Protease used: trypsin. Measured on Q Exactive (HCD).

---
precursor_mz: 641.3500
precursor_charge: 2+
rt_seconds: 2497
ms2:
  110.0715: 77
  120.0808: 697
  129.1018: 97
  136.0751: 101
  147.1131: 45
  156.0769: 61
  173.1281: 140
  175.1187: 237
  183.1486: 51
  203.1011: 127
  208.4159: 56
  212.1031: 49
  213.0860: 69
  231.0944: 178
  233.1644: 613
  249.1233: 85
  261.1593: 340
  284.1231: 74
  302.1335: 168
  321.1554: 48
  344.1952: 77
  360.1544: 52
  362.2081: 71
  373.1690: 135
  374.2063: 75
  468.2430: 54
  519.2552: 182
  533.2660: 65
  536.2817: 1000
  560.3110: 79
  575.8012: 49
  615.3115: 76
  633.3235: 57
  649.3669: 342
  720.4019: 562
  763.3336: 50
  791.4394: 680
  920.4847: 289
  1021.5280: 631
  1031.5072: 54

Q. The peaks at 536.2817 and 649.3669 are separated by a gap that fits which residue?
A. The gap is 113.0852, which matches leucine or isoleucine (L/I), residue mass 113.0841.

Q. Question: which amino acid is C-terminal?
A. Arginine, i.e. R.

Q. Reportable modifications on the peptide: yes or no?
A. Negative.

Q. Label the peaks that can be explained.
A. y1 = 175.1187 | y4 = 536.2817 | y5 = 649.3669 | y6 = 720.4019 | y7 = 791.4394 | y8 = 920.4847 | y9 = 1021.5280 | b2 = 261.1593 | b3 = 362.2081 | b6 = 633.3235 | y2-NH3 = 321.1554 | y4-NH3 = 519.2552 | y10-H2O^2+ = 575.8012 | b3-H2O = 344.1952 | b6-H2O = 615.3115 | a2 = 233.1644 | internal FT = 249.1233 | internal TEA-H2O = 284.1231 | internal TEA = 302.1335 | internal TEAA = 373.1690 | Imm-F = 120.0808 | Imm-Y = 136.0751

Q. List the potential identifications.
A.
1) LFTEAAIPTYR (prob. 0.90)

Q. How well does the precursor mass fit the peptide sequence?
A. The calculated value is m/z 641.3455, and the resulting error is +7.0 ppm.

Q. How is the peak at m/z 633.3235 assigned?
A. m/z 633.3235 = b6; the first 6 residues (LFTEAA), charge 1+.